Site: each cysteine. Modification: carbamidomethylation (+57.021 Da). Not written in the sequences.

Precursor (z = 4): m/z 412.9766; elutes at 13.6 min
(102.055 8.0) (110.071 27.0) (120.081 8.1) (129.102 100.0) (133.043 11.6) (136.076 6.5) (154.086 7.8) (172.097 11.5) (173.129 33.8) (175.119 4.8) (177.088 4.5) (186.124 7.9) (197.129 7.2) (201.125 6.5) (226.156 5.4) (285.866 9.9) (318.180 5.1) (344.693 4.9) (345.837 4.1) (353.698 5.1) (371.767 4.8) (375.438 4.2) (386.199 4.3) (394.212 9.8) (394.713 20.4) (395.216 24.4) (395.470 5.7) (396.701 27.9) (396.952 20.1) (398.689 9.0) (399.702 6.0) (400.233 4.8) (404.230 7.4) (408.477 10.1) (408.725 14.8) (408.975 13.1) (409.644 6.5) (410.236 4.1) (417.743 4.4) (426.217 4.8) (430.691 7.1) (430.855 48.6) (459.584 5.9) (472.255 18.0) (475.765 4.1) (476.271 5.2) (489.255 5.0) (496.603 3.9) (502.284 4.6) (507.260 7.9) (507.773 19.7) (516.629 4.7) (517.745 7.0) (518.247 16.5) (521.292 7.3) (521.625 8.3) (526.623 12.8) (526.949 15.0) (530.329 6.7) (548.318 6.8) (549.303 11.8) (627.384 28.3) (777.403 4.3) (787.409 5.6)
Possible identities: {"SGKSFKAGVCPPKKSA": "near certain"}
Formula: C72H121N21O21S
Calculated mass: 1647.8767 Da
Precursor mass error: +0.4 ppm
Share of listed intensity explained: 28%
Backbone bonds with an ion: 10 of 15
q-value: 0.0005
Protein match: Antileukoproteinase (SLPI, P03973)
Protein's organism: Homo sapiens
Order not shown by the fragments: S4-F5, G8-V9, P12-K14, S15-A16
Fragment ions:
(102.055 8.0)(unassigned) (110.071 27.0)(unassigned) (120.081 8.1)(Imm-F) (129.102 100.0)(unassigned) (133.043 11.6)(Imm-C(cam)) (136.076 6.5)(unassigned) (154.086 7.8)(unassigned) (172.097 11.5)(unassigned) (173.129 33.8)(unassigned) (175.119 4.8)(unassigned) (177.088 4.5)(y2) (186.124 7.9)(unassigned) (197.129 7.2)(unassigned) (201.125 6.5)(unassigned) (226.156 5.4)(unassigned) (285.866 9.9)(unassigned) (318.180 5.1)(b6^2+) (344.693 4.9)(b7-18^2+) (345.837 4.1)(unassigned) (353.698 5.1)(b7^2+) (371.767 4.8)(unassigned) (375.438 4.2)(unassigned) (386.199 4.3)(unassigned) (394.212 9.8)(y7^2+) (394.713 20.4)(unassigned) (395.216 24.4)(unassigned) (395.470 5.7)(unassigned) (396.701 27.9)(unassigned) (396.952 20.1)(unassigned) (398.689 9.0)(unassigned) (399.702 6.0)(unassigned) (400.233 4.8)(unassigned) (404.230 7.4)(int FKAG) (408.477 10.1)(precursor-18^4+) (408.725 14.8)(precursor-17^4+) (408.975 13.1)(precursor-17^4+ isotope) (409.644 6.5)(unassigned) (410.236 4.1)(unassigned) (417.743 4.4)(unassigned) (426.217 4.8)(unassigned) (430.691 7.1)(unassigned) (430.855 48.6)(unassigned) (459.584 5.9)(y13^3+) (472.255 18.0)(y9^2+) (475.765 4.1)(unassigned) (476.271 5.2)(unassigned) (489.255 5.0)(unassigned) (496.603 3.9)(unassigned) (502.284 4.6)(y14^3+) (507.260 7.9)(b5) (507.773 19.7)(y10^2+) (516.629 4.7)(unassigned) (517.745 7.0)(unassigned) (518.247 16.5)(unassigned) (521.292 7.3)(y15^3+) (521.625 8.3)(y15^3+ isotope) (526.623 12.8)(unassigned) (526.949 15.0)(unassigned) (530.329 6.7)(y5) (548.318 6.8)(unassigned) (549.303 11.8)(unassigned) (627.384 28.3)(y6) (777.403 4.3)(unassigned) (787.409 5.6)(y7)

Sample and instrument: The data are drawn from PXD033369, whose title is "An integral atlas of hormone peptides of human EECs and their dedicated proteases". The sample comes from Homo sapiens. Experimental condition: genotype: wild type. Enzyme field: none; sample not digested. Data acquired on Orbitrap Exploris 480.